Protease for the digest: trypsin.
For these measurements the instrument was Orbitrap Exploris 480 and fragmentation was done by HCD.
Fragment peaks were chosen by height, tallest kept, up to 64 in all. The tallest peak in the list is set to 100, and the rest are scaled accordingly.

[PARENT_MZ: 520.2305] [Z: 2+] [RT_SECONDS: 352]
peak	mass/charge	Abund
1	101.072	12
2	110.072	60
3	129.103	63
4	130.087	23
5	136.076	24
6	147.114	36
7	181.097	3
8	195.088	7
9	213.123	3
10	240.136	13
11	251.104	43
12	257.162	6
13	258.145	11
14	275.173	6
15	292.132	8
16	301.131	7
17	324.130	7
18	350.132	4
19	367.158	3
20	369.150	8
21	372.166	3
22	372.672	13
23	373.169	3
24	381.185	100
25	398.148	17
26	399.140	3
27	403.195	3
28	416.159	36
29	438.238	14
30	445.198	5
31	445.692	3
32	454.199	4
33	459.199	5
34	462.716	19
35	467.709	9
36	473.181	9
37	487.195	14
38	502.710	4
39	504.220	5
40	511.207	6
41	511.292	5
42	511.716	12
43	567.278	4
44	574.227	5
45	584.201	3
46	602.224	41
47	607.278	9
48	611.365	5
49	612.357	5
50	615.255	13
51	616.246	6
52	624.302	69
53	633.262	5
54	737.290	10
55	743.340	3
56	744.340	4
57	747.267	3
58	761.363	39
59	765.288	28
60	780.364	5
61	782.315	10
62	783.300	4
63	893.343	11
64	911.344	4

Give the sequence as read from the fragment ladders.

Given a precursor m/z of 520.2305 and a charge of 2+, the neutral mass equals 1038.446 Da.

Beginning at water plus a proton (19.018), read the y ions from the C-terminus:
y1 147.114: +128.096 = K
y2 275.173: +128.059 = Q
y3 438.238: +163.065 = Y
y4 567.278: +129.040 = E
y5 624.302: +57.024 = G
y6 761.363: +137.061 = H
Remaining mass between the last y ion and MH+: 278.09 = a mass that would fit D + Y, or F + M, or M + M(+15.99)

b series, read from the N-terminus, starting from a proton (1.007):
b 416.159: +415.152 = a stretch that the mass alone does not identify
b 473.181: +57.022 = G
b 602.224: +129.043 = E
b 765.288: +163.064 = Y
b 893.343: +128.055 = Q
Spacing between the final b ion and MH+ minus water: 128.10 = K

Putting the steps together: <gap 278.09>HGEYQK. This is not a full sequence.

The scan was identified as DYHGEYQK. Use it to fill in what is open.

278.09: DY, 278.090 by calculation
Calculated mass 1038.441 Da; observed 1038.446 Da.

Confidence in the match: very strong, 99%
Peak annotations:
  101.07 imm. Q
  110.07 imm. H
  129.10 y1-H2O
  130.09 y1-NH3
  136.08 imm. Y
  147.11 y1
  195.09 int HG
  251.10 a2
  257.16 y2-H2O
  258.15 y2-NH3
  275.17 y2
  292.13 int YQ
  301.13 int YH
  324.13 int HGE
  372.67 y6-NH3 2+
  381.19 y6 2+
  398.15 b3-H2O
  416.16 b3
  438.24 y3
  454.20 y7-NH3 2+
  462.72 y7 2+
  473.18 b4
  487.20 int YHGE
  511.72 precursor-NH3 2+
  567.28 y4
  574.23 a5
  602.22 b5
  607.28 y5-NH3
  624.30 y5
  737.29 a6
  744.34 y6-NH3
  761.36 y6
  765.29 b6
  893.34 b7